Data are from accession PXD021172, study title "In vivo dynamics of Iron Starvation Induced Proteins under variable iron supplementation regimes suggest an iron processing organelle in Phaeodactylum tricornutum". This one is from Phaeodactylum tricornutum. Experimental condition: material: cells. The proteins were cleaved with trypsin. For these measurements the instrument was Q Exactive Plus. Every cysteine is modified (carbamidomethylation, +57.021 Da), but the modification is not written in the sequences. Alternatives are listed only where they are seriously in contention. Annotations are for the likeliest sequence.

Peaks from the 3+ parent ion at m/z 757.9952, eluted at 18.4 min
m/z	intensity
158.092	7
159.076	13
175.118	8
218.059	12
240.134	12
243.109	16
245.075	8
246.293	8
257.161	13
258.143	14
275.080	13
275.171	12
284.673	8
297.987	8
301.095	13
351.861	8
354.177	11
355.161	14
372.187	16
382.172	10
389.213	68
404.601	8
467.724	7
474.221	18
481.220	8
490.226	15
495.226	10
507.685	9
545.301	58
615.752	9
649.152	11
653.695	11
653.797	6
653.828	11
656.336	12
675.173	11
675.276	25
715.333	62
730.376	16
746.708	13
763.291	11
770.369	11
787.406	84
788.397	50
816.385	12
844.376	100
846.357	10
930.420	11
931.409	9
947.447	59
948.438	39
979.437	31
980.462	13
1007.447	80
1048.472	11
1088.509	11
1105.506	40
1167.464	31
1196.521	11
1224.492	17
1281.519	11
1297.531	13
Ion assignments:
- 159.076: b2
- 218.059: internal CG
- 243.109: internal NQ
- 245.075: internal DE
- 257.161: y2-H2O
- 258.143: y2-NH3
- 275.080: internal CGG
- 275.171: y2
- 372.187: y3-NH3
- 389.213: y3
- 474.221: y9++
- 495.226: b9-H2O++
- 545.301: y5
- 656.336: y6-NH3
- 715.333: b7
- 730.376: y7
- 763.291: b14-NH3++
- 770.369: y8-NH3
- 787.406: y8
- 816.385: a8
- 844.376: b8
- 930.420: y9-NH3
- 947.447: y9
- 1007.447: b9
- 1048.472: y10
- 1105.506: y11
- 1167.464: b10
- 1224.492: b11
Match: GTGERVDEYCGTCGGQGVNQK
Reliability: 99%
Elemental formula: C89H142N30O36S2
Monoisotopic mass: 2270.9644 Da
Error: -0.3 ppm
Matched intensity: 65%
Backbone bonds with an ion: 12 of 20
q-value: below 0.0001
Protein match: Molecular chaperone DnaJ (PTTT1_LOCUS7424, A0A8J9S3G5)
Protein positions: 272-292
Protein's organism: Phaeodactylum tricornutum
Observed mass: 2270.964 Da
Residues whose order the peaks leave open: G1-T2, G3-D7, G15-Q16, G17-V18, Q20-K21